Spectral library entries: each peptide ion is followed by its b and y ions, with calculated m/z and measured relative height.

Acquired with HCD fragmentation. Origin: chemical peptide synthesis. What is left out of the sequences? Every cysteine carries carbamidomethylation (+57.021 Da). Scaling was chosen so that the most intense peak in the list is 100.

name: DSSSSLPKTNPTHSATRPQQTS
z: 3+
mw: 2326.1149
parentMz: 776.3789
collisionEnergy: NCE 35
masses: [106.050,203.066,207.098,290.098,335.156,377.130,464.162,509.246,556.776,557.772,560.267,577.246,607.300,655.826,676.826,712.847,716.369,720.342,763.371,817.416,827.419,875.945,888.453,903.442,932.487,975.485,976.003,1017.485,1019.519,1063.035,1112.544,1114.537,1213.592,1215.585,1310.645]
heights: [4,41,10,15,4,4,9,2,31,6,15,4,3,14,2,8,8,2,14,15,12,100,28,4,11,63,8,10,9,6,26,3,5,3,9]
annotation: ["y1","b2","y2","b3","y3","b4","b5","b10++","y10++","b11++","y5","b6","y11++","y12++","b13++","y13++","y6","b14++","y14++","y7","y15++","y16++","y8","b9","y17++","y9","y18++","b10","y19++","y20++","y10","b11","y11","b12","y12"]

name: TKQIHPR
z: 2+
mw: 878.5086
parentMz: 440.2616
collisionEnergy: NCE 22
masses: [175.119,230.150,272.172,325.690,358.208,389.738,409.231,471.293,522.315,608.352,650.373]
heights: [2,40,25,5,13,12,22,8,31,19,100]
annotation: ["y1","b2","y2","y5++","b3","y6++","y3","b4","y4","b5","y5"]

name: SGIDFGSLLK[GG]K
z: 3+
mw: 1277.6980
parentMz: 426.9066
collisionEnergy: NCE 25
masses: [145.061,147.113,251.671,258.145,308.213,351.729,373.172,380.240,389.251,453.774,502.335,511.287,520.240,567.830,577.262,596.340,615.419,664.294,702.451,759.472,777.378,906.541,1021.568]
heights: [27,13,9,17,11,7,26,5,59,25,100,27,12,13,12,9,37,23,36,73,7,12,14]
annotation: ["b2","y1","y3++","b3","y4++","y5++","b4","y6++","y2","y7++","y3","y8++","b5","y9++","b6","y10++","y4","b7","y5","y6","b8","y7","y8"]

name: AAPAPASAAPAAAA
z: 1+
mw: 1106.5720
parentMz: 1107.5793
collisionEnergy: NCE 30
masses: [240.134,311.171,400.219,408.224,471.256,479.261,566.293,637.330,708.367,797.415,805.420,876.457,947.495,965.505,1018.532]
heights: [45,58,85,17,25,13,100,90,90,35,15,20,19,37,10]
annotation: ["b3","b4","y5","b5","y6","b6","b7","b8","b9","y10","b10","b11","b12","y12","b13"]

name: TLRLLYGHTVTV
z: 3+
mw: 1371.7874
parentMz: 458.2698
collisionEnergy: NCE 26
masses: [110.071,118.086,186.124,215.139,219.134,299.208,371.240,419.250,477.780,484.324,528.303,577.838,613.330,628.362,636.377,760.472,776.394,817.493,954.552]
heights: [7,66,7,5,34,6,6,5,37,6,100,45,7,65,3,8,9,13,8]
annotation: ["H immonium","y1","b3++","b2","y2","b5++","b3","y4","b8++","b4","b9++","b10++","y6","b11++","y11++","b6","y7","b7","b8"]